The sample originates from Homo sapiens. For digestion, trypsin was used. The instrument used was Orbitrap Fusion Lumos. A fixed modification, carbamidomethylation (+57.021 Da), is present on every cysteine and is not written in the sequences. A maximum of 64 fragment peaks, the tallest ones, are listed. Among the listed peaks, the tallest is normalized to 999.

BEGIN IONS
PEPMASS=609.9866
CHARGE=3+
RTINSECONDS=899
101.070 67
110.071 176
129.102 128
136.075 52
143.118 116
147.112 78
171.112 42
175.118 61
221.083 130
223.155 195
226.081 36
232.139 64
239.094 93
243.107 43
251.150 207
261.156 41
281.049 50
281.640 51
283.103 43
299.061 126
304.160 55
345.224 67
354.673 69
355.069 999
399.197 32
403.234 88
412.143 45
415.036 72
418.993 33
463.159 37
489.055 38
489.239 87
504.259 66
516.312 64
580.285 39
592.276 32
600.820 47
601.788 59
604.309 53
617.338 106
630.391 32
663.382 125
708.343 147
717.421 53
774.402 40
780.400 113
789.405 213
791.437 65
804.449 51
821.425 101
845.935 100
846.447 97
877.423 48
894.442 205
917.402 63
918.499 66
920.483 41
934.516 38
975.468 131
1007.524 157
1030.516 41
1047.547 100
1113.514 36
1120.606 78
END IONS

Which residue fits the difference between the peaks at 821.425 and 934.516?
The gap equals 113.091 and corresponds to leucine or isoleucine (L/I), which has a residue mass of 113.084.

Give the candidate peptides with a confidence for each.
  HLGGSQQLLNYKQEGR: 99%

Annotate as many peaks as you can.
789.405 (y14^2+), 251.150 (b2), 894.442 (y7), 223.155 (a2), 110.071 (imm. H), 1007.524 (y8), 708.343 (b7), 143.118 (int LG-CO), 780.400 (y6), 617.338 (y5), 821.425 (b8), 845.935 (y15^2+), 489.239 (y4), 1120.606 (y9), 354.673 (b7^2+), 101.070 (imm. Q), 504.259 (y8^2+), 232.139 (y2), 175.118 (y1), 604.309 (precursor-NH3^3+), 136.075 (imm. Y), 281.640 (b6-H2O^2+), 877.423 (y7-NH3), 171.112 (int LG), 580.285 (b6), 934.516 (b9)